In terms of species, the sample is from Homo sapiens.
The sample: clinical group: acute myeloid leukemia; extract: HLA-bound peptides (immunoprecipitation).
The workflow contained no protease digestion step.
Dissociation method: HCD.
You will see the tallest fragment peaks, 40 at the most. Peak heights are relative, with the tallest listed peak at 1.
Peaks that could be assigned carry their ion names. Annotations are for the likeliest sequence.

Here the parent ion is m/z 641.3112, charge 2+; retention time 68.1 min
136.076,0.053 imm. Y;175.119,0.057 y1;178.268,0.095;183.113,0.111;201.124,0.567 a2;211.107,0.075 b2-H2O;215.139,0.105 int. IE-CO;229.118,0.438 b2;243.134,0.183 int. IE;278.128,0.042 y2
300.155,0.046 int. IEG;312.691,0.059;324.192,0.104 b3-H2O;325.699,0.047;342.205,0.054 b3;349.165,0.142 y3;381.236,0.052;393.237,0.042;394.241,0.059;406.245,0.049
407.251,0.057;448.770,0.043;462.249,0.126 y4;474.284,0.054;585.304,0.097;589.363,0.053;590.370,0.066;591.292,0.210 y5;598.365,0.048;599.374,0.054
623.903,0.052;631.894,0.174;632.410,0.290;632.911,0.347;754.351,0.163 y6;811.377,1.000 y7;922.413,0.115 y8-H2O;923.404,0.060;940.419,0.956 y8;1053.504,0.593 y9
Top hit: EVIEGYEIACR (0.99)
Chemical formula: C55H88N14O19S
Monoisotopic mass: 1280.6071 Da
Explained intensity: 72%
Order taken from the database: E1-V2